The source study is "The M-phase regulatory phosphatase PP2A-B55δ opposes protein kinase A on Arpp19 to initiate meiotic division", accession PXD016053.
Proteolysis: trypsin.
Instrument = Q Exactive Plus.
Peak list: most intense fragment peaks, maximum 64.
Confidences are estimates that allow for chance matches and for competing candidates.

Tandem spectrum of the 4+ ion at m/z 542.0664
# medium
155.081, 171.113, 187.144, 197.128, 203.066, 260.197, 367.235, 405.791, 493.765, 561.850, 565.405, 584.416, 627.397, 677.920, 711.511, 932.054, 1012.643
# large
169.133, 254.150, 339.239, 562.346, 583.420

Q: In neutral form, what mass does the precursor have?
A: By the relation M = (m/z − 1.00728) × 4, M is 2164.236 Da.

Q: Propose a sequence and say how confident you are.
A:
* IGPVLDDTTLQSDVKPILLK: almost certain, 99%

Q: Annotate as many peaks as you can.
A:
| m/z | ion |
|---|---|
| 155.08 | GP internal |
| 169.13 | PV-CO internal |
| 171.11 | b2 |
| 187.14 | y3(2+) |
| 197.13 | PV internal |
| 203.07 | SD internal |
| 254.15 | GPV internal |
| 260.20 | y2 |
| 339.24 | a4 |
| 367.24 | b4 |
| 405.79 | y7(2+) |
| 561.85 | y10-H2O(2+) |
| 562.35 | y10-NH3(2+) |
| 583.42 | y5 |
| 627.40 | y11(2+) |
| 677.92 | y12(2+) |
| 711.51 | y6 |
| 1012.64 | y9 |

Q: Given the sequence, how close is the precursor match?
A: The error is +0.5 ppm relative to the theoretical m/z of 542.0661.

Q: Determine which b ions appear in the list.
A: b2 and b4.